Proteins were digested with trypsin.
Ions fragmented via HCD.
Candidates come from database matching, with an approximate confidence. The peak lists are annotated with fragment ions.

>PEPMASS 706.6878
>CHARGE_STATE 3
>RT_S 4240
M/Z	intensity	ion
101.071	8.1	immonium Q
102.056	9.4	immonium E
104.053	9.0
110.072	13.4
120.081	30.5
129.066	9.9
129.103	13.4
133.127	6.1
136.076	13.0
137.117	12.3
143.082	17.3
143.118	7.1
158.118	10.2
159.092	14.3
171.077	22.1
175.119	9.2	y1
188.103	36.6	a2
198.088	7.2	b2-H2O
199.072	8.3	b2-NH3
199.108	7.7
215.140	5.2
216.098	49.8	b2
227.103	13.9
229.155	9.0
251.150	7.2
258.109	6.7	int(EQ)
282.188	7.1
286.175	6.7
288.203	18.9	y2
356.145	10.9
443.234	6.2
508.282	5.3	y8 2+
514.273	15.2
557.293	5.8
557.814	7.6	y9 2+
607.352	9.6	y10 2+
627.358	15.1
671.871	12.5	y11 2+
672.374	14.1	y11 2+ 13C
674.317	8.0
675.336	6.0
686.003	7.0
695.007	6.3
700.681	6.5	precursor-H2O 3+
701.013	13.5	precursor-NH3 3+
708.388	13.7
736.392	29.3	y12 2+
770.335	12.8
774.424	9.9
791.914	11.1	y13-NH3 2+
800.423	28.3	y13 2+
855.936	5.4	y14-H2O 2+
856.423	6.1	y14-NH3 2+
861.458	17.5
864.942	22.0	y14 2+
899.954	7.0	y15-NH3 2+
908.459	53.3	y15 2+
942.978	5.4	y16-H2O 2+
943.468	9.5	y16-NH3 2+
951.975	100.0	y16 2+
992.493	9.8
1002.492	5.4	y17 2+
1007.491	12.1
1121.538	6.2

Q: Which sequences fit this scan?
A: {"NTSSEQEEVVEALREEIR": 0.90}

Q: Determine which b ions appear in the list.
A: b2.

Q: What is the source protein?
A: Mitogen-activated protein kinase kinase kinase 1 (MAP3K1, Q13233), residues 1279 to 1296.

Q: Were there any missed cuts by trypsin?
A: Yes, 1; the enzyme did not cut after R14.

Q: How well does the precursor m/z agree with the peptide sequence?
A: Theory gives m/z 706.6818; the error is then +8.5 ppm.